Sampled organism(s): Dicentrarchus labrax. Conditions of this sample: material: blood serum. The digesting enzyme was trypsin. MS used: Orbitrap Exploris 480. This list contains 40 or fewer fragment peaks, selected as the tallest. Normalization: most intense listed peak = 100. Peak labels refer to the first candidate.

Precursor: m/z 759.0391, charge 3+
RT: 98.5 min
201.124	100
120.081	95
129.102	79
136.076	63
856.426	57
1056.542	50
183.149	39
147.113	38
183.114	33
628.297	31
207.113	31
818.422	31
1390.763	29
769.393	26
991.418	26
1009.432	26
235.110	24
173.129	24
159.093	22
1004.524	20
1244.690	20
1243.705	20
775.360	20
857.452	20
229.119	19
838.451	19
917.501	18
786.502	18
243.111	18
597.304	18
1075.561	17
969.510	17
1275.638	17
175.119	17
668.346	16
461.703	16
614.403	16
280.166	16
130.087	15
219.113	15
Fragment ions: 147.113 y(1) | 597.304 y(5) | 668.346 y(6) | 769.393 y(7) | 856.426 y(8) | 969.510 y(9) | 1056.542 y(10) | 628.297 b(6) | 775.360 b(7) | 1009.432 b(9) | 129.102 y(1)-H2O | 130.087 y(1)-NH3 | 991.418 b(9)-H2O | 120.081 immonium F
Proposed peptides:
- TPDSNIFM(+15.99)SPISISTAFAMTK (very strong, 99%)
PTMs: oxidation on M8 | Monoisotopic mass: 2274.0912 Da | Precursor mass error: +1.9 ppm | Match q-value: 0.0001 | Protein match: Antithrombin-III (serpinc1, A0A8P4GC31) | Position in protein: 91-111 | Species: Dicentrarchus labrax | Stretches of unproven order: T1-I6, M8-S9, P10-I11, F17-T20